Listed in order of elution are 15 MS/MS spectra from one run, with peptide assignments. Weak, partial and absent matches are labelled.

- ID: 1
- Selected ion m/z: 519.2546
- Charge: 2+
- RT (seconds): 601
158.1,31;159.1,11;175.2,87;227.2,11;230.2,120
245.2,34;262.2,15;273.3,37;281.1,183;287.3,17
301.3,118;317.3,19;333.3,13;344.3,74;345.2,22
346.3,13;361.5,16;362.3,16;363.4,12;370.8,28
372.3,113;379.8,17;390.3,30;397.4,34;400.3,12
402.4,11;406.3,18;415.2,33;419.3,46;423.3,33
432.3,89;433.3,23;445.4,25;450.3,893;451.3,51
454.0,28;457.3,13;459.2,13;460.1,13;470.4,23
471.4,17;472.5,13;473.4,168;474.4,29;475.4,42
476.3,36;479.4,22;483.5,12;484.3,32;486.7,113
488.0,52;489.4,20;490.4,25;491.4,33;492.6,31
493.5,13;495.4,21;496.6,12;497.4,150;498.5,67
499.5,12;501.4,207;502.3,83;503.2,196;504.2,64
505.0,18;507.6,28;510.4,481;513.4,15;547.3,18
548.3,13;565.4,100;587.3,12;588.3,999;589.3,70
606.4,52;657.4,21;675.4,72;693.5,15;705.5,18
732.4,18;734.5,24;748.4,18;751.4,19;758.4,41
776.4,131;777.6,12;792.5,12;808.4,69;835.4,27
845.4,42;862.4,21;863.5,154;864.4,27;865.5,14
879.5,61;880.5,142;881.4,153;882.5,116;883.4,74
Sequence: (tmt)-GGEDSTSR, 95%
Calculated mass: 1036.4988 Da; Intensity explained: 52%; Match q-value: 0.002
Peak identities: b4 (588.3); y4 (450.3); precursor-18^2 (510.4); b3 (473.4); b7 (863.5); b6 (776.4); y5 (565.4); y4-18 (432.3); y1 (175.2); b2 (344.3); b5 (675.4); b4 M+1 (589.3); y4 M+1 (451.3); b7-18 (845.4); b6-18 (758.4); y2-17 (245.2); b3 M+1 (474.4); b7 M+1 (864.4); a7 (835.4); a3 (445.4); b5-18 (657.4); b6 M+1 (777.6)

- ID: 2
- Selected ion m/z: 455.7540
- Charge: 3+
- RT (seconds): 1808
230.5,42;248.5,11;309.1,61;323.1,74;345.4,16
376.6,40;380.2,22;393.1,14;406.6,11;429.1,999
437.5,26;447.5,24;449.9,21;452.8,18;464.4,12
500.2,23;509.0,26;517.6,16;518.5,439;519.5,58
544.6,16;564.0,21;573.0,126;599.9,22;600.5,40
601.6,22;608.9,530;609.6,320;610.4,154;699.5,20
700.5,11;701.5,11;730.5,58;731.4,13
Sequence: none found

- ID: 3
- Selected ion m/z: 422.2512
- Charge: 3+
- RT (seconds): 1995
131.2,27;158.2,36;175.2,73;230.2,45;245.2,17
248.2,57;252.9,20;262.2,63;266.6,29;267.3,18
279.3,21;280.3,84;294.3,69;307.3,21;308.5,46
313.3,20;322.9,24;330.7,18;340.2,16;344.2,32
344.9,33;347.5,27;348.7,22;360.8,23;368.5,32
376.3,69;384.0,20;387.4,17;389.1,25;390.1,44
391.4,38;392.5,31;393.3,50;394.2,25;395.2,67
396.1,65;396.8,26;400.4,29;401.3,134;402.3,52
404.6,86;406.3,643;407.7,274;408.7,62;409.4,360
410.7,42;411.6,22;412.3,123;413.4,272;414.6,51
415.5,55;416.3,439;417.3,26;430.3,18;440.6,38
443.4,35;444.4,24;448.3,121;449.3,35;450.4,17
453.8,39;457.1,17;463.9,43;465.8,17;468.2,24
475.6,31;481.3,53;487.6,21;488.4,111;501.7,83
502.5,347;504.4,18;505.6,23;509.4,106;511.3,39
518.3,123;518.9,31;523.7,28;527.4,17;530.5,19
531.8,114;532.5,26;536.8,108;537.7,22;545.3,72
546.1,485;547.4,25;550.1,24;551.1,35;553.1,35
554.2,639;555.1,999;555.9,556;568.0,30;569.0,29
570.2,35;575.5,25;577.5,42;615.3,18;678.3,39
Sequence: not identified

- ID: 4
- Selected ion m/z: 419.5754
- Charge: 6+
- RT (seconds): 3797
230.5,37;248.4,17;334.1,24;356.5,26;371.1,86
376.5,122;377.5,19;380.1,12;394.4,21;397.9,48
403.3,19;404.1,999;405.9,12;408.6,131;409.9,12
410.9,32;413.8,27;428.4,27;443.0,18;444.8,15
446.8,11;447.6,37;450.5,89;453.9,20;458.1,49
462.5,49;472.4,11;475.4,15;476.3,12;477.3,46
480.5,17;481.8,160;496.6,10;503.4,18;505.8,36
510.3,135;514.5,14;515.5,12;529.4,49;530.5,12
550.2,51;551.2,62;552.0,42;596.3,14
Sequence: unidentified

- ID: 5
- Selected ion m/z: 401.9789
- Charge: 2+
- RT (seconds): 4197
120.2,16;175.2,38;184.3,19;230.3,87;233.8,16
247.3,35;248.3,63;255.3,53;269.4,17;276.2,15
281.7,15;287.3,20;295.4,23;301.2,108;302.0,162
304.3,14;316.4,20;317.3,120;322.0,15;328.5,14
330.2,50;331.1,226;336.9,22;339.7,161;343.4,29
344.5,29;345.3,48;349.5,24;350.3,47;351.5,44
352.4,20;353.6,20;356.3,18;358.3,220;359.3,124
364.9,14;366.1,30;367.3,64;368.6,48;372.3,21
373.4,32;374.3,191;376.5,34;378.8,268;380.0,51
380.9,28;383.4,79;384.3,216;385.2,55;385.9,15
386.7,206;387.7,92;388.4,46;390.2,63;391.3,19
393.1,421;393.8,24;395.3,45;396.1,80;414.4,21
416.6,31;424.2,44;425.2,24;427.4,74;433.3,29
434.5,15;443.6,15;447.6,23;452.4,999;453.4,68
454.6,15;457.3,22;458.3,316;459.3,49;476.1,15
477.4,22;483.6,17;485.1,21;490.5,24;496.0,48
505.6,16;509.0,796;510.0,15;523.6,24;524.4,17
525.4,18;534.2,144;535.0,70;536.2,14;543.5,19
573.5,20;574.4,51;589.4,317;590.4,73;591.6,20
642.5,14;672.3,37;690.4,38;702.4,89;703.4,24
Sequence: not identified

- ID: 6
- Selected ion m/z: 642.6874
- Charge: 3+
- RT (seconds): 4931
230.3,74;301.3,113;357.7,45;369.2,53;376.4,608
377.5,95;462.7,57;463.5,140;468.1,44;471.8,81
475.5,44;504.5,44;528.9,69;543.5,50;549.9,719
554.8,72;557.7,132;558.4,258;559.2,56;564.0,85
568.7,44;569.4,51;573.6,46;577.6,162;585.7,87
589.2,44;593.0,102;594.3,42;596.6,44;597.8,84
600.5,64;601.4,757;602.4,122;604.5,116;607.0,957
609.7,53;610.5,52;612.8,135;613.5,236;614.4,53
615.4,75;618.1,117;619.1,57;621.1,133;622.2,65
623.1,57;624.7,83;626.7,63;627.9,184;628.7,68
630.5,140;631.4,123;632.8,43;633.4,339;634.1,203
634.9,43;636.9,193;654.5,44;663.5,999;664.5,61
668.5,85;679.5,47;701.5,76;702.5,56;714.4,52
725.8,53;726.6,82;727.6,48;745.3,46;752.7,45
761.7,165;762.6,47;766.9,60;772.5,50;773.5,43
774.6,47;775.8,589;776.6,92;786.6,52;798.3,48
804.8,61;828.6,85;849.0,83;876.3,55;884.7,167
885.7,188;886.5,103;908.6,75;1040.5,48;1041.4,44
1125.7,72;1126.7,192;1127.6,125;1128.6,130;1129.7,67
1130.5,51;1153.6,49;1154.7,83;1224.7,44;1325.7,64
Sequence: no reliable match

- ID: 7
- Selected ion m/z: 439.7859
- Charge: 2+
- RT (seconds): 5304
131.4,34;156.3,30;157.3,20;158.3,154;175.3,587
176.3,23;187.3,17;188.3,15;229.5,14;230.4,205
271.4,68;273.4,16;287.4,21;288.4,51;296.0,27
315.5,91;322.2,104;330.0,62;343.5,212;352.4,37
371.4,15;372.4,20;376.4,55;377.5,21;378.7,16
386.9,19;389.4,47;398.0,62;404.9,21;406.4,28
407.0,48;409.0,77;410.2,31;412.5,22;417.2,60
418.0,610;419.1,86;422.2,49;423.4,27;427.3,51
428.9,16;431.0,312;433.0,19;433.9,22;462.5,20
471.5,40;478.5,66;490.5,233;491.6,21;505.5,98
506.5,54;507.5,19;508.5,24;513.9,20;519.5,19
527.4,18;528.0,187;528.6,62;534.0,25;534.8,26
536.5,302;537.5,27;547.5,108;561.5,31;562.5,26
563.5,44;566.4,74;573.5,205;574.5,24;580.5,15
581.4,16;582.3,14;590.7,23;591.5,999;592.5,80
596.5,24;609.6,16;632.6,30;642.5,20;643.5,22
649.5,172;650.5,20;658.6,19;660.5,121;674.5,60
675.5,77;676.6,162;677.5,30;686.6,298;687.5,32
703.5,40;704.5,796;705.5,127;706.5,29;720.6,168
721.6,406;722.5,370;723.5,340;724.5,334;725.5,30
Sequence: no confident match

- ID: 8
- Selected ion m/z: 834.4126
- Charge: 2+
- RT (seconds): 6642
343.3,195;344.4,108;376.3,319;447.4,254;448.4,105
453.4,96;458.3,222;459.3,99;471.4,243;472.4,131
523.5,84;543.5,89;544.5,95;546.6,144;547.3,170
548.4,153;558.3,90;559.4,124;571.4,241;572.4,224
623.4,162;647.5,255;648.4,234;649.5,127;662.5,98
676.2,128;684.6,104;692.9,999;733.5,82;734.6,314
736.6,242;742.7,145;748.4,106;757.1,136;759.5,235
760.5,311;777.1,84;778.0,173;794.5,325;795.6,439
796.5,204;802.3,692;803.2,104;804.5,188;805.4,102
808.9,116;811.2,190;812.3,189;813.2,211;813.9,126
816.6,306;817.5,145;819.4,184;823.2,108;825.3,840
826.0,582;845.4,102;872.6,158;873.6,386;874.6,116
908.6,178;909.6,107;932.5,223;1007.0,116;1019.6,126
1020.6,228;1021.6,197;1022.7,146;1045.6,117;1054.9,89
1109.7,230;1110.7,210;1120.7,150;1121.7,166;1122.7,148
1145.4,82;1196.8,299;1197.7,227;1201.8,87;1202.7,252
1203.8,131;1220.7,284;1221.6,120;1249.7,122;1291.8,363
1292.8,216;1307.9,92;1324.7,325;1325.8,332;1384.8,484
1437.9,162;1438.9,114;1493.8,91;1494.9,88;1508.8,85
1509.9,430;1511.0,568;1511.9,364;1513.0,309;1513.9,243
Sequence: (ac)-AAVPELLQQQEEDR, 70%; alternatively something unlisted, 30%
Peak identities: y11^2 (692.9); precursor-18^2 (825.3); y11 (1384.8); y7 (932.5); y6 (804.5); y13^2 (778.0); b6 (623.4); b10 (1120.7); y5 (676.2); b11 (1249.7); y8 (1045.6); y6 M+1 (805.4); b13 (1493.8); b13 M+1 (1494.9); y8^2 (523.5)

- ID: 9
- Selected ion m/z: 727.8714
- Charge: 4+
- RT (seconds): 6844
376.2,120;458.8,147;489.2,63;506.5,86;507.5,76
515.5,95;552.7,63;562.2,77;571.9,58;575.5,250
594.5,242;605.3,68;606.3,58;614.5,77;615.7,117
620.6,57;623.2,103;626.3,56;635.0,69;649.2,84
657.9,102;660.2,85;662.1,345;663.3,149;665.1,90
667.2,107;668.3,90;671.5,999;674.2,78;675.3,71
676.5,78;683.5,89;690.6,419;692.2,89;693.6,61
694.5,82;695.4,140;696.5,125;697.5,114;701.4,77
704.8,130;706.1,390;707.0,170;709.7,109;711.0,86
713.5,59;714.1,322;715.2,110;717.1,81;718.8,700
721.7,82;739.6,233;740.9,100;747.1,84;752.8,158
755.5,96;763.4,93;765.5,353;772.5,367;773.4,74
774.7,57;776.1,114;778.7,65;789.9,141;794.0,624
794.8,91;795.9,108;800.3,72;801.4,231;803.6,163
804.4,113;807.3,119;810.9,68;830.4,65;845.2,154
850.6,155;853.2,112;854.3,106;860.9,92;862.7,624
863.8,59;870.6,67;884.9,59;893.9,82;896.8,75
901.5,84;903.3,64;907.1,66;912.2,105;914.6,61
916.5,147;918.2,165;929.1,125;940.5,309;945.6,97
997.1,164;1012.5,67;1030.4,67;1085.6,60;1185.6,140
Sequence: unassigned

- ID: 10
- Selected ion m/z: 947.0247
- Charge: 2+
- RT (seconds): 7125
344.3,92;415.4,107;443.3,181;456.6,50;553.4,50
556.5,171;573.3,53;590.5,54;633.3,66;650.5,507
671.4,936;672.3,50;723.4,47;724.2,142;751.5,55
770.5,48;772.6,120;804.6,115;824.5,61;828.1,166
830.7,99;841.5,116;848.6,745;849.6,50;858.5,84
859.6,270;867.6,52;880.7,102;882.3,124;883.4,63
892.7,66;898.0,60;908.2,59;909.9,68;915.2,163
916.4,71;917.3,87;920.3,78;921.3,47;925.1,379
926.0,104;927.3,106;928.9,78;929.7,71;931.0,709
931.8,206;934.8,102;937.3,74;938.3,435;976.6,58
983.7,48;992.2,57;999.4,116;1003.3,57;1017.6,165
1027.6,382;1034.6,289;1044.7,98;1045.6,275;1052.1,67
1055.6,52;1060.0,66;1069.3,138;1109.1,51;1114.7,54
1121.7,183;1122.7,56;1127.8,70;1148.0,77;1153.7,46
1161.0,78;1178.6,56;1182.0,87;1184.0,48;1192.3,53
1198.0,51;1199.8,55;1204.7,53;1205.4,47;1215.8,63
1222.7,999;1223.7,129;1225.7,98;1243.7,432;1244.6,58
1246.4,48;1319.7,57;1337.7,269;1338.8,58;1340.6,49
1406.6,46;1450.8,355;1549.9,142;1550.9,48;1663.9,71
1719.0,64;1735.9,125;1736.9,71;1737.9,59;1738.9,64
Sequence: unknown

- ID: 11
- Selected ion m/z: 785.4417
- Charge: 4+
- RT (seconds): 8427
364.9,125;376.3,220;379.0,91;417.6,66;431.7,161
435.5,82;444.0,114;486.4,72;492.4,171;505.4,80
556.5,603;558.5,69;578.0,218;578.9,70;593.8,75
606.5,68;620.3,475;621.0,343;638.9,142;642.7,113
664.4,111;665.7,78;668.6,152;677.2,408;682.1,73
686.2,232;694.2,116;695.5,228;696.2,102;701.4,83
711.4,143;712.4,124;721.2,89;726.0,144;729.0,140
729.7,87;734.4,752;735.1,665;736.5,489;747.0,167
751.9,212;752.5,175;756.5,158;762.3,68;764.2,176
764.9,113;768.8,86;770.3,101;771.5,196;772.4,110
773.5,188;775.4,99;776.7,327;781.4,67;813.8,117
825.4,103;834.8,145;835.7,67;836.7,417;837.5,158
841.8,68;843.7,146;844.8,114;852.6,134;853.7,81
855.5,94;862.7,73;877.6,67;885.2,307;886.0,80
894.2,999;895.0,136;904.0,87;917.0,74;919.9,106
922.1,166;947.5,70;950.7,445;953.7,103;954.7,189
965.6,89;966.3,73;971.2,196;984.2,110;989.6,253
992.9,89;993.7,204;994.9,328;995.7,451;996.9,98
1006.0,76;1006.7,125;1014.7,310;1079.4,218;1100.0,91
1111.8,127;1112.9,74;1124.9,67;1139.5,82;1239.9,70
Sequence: (tmt)-RIQEIIEQLDVTTSEYEK(tmt)EK(tmt), 99%
Calculated mass: 3137.7428 Da; Intensity explained: 36%; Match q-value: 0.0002
Peak identities: y11^2 (894.2); b10^2 (734.4); b7^2 (556.5); y8^2 (736.5); b8^2 (620.3); y12^2 (950.7); y10^2 (836.7); y13^2 (1014.7); b13^2 (885.2); y1 (376.3); y14^2 (1079.4); b4 (756.5); b12^2 (834.8); b7 (1111.8); b4^2 (379.0); b6-17 (965.6); b5^2 (435.5); y2 (505.4); b7 M+1 (1112.9); y3 (862.7); b8 (1239.9)

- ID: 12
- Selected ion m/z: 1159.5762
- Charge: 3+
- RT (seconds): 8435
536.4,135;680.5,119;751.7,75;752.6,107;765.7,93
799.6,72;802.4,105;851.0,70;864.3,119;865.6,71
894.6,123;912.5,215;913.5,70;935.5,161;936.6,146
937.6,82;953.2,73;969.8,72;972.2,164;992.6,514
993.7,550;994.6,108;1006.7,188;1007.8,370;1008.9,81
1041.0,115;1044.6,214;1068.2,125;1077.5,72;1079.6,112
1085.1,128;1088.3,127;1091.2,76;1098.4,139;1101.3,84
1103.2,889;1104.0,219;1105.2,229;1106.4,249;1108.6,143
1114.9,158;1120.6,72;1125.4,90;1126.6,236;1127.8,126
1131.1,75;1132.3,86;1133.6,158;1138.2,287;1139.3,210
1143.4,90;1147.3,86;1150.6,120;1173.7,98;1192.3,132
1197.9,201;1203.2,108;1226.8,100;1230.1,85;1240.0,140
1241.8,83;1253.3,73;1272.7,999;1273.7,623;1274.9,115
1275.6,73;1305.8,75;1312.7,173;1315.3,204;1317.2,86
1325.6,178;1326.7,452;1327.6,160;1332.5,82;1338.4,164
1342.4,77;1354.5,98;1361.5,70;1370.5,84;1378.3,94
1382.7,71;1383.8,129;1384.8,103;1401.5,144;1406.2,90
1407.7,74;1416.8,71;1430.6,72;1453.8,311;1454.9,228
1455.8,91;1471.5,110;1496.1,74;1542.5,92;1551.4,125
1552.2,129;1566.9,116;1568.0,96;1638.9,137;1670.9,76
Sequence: (tmt)-MNTLLANGEVPGLFEGDEYATLM(ox)TQC(cam)K(tmt), 90%
Calculated mass: 3475.7079 Da; Intensity explained: 27%; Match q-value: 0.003
Peak identities: b10 (1272.7); y17^2 (1103.2); b10 M+1 (1273.7); y7 (1126.6); y5 (912.5); b8 (1044.6); y22^2 (1338.4); y2 (536.4); y7 M+1 (1127.8); b26^2 (1551.4); b25^2 (1471.5); b5 (802.4); b21^2 (1226.8); b9 (1173.7); y5 M+1 (913.5)

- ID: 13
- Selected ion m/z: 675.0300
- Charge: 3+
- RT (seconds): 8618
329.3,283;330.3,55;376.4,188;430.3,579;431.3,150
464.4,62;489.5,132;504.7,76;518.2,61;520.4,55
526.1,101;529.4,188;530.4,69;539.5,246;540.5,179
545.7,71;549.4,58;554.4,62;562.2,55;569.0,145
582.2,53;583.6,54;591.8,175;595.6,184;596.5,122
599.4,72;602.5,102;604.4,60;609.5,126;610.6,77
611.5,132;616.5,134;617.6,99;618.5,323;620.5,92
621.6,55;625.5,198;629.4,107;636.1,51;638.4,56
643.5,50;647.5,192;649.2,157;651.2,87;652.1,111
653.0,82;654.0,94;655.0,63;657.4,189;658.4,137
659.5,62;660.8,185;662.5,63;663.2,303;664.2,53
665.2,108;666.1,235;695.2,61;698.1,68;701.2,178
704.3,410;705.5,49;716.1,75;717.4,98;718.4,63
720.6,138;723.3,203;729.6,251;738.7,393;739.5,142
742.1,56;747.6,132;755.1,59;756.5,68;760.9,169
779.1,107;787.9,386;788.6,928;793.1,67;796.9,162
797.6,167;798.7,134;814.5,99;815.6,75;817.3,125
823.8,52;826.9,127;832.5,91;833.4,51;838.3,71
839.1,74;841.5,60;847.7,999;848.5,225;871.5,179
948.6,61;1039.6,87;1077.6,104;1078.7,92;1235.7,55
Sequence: not identified

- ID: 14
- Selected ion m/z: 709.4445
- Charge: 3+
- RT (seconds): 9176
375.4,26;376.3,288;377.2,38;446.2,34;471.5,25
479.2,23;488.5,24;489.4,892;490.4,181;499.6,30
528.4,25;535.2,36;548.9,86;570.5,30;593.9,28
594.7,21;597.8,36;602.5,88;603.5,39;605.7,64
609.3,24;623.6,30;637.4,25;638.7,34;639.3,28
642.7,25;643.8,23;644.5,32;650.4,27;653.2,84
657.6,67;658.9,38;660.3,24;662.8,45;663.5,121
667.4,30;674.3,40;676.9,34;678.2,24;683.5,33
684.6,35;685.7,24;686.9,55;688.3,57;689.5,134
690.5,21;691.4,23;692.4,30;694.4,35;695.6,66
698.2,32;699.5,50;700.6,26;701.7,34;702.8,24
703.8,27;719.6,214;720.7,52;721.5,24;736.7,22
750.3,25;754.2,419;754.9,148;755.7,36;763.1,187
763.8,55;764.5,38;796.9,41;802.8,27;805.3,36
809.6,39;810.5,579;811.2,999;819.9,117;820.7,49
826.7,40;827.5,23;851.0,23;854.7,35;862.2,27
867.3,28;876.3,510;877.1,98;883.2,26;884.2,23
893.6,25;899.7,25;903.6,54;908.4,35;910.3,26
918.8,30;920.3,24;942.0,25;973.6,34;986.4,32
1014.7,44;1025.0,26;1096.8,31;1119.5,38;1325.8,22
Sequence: (tmt)-IGVAIGDQILDLSIIK(tmt), 95%
Calculated mass: 2125.3128 Da; Intensity explained: 49%; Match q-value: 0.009
Peak identities: y2 (489.4); b14-18^2 (810.5); b15^2 (876.3); b13-18^2 (754.2); y1 (376.3); b12^2 (719.6); b13^2 (763.1); y2 M+1 (490.4); y4 (689.5); b14^2 (819.9); y3 (602.5); b9^2 (548.9); y3 M+1 (603.5); y1 M+1 (377.2); b5 (683.5); b9 (1096.8); b4 (570.5); y4 M+1 (690.5)

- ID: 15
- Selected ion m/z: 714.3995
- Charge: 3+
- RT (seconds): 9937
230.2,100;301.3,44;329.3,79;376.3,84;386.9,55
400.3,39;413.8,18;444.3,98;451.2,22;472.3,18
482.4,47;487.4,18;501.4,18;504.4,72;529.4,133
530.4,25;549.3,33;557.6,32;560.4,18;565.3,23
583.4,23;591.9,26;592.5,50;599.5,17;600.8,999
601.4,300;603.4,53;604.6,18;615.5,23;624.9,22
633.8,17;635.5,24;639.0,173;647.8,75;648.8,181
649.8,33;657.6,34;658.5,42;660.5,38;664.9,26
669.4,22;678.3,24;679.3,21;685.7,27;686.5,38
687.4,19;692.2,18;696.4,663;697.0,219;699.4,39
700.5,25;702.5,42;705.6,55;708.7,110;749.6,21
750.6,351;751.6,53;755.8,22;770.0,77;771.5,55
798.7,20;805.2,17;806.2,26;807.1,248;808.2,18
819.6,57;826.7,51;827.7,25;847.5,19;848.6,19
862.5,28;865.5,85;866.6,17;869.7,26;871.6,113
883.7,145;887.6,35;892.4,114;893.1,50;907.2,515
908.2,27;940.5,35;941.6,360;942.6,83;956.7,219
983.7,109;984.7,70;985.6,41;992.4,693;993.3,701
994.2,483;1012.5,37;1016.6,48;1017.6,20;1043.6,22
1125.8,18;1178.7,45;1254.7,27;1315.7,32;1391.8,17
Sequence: (tmt)-LFPYDPYERARQK(tmt), 85%; alternatively something unlisted, 15%
Calculated mass: 2140.1835 Da; Intensity explained: 32%; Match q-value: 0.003
Peak identities: y12^3 (600.8); y9^2 (696.4); b4 (750.6); y8^2 (639.0); b12^2 (883.7); precursor-18^3 (708.7); y5^2 (444.3); b5 (865.5); y1 (376.3); y2 (504.4); b11^2 (819.6); b4 M+1 (751.6); y11^2 (826.7); y6 (1016.6); y3 (660.5); y5 (887.6); b8 (1254.7); y6 M+1 (1017.6); b5 M+1 (866.6); y9 (1391.8)

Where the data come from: Biological source: Homo sapiens. Peptides were produced with trypsin as the protease. MS instrument: Orbitrap Fusion Lumos | fragmentation: CID. Fragment tolerance: 0.5 m/z.